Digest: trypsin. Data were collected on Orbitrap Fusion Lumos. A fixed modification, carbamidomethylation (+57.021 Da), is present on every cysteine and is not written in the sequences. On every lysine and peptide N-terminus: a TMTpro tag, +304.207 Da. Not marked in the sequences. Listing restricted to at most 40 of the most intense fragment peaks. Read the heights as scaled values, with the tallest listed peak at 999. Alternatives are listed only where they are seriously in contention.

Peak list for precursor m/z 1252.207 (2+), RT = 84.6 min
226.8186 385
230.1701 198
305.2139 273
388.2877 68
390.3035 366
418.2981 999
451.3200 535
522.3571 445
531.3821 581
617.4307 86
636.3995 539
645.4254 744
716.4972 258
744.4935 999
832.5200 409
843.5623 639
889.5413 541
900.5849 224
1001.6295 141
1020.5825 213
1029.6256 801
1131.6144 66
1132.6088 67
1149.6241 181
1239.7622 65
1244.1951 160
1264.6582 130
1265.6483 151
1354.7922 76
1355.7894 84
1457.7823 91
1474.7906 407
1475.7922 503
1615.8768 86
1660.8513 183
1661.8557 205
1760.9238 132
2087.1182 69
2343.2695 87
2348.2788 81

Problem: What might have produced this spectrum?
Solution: IINVVGEPIDEMGPVNAK (confidence 99%)

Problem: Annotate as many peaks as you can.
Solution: whole tag (305.2139), a1 (390.3035), b1 (418.2981), y1 (451.3200), y2 (522.3571), b2 (531.3821), a3 (617.4307), y3 (636.3995), b3 (645.4254), a4 (716.4972), b4 (744.4935), y5 (832.5200), b5 (843.5623), y6 (889.5413), b6 (900.5849), a7 (1001.6295), y7 (1020.5825), b7 (1029.6256), y8-H2O (1131.6144), y8-NH3 (1132.6088), y8 (1149.6241), b9 (1239.7622), y9 (1264.6582), b10 (1354.7922), b10+i (1355.7894), y11 (1474.7906), y11+i (1475.7922), y13 (1660.8513), y13+i (1661.8557)

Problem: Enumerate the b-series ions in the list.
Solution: b1, b2, b3, b4, b5, b6, b7, b9 and b10.

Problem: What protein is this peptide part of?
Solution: ATP synthase subunit beta (atpD, Q6MGM7), residues 93 to 110.